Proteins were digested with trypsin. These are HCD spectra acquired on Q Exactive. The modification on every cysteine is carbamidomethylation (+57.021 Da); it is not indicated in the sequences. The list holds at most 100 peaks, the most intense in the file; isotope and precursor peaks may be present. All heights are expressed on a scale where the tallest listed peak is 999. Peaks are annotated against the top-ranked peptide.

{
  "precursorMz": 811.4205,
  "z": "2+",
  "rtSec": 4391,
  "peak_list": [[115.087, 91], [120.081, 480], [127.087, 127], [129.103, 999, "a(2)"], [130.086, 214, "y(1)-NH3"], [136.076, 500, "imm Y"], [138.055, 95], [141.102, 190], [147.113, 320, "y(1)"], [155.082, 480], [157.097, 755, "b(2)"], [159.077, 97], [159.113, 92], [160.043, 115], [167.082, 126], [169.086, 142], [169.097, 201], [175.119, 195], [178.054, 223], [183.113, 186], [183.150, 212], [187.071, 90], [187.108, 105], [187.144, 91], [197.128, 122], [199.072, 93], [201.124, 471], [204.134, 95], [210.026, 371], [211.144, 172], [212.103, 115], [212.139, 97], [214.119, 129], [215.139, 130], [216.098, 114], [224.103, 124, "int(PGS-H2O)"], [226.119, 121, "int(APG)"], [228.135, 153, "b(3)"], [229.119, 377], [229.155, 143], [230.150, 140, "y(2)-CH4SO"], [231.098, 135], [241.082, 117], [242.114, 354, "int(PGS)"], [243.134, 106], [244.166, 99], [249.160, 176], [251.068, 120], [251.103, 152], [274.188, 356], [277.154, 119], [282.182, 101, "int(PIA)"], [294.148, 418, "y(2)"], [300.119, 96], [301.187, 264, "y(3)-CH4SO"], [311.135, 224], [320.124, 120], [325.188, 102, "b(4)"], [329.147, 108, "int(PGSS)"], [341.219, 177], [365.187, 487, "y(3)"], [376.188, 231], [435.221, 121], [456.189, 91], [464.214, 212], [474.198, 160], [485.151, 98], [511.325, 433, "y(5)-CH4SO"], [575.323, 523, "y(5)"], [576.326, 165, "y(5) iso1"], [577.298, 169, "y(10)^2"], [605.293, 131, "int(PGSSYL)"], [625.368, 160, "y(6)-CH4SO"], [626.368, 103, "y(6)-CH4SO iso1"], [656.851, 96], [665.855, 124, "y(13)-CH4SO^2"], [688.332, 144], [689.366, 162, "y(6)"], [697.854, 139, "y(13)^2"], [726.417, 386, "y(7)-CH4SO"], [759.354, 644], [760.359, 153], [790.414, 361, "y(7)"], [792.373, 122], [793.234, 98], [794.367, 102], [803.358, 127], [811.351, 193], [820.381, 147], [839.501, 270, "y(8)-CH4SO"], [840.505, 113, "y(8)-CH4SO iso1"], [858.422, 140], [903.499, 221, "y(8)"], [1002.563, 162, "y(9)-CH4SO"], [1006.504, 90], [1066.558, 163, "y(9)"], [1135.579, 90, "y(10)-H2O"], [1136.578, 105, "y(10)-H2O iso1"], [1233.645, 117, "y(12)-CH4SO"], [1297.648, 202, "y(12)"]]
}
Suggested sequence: GVAPGSSYLTNPIAM[+15.9949]K, 0.99
Chemical formula: C71H116N18O23S | Cleavages seen: 12 of 15 | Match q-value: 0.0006 | Observed mass: 1620.826 Da | Specificity: one end was not made by the enzyme | Order not shown by the fragments: G1-V2, G5-S6, P12-I13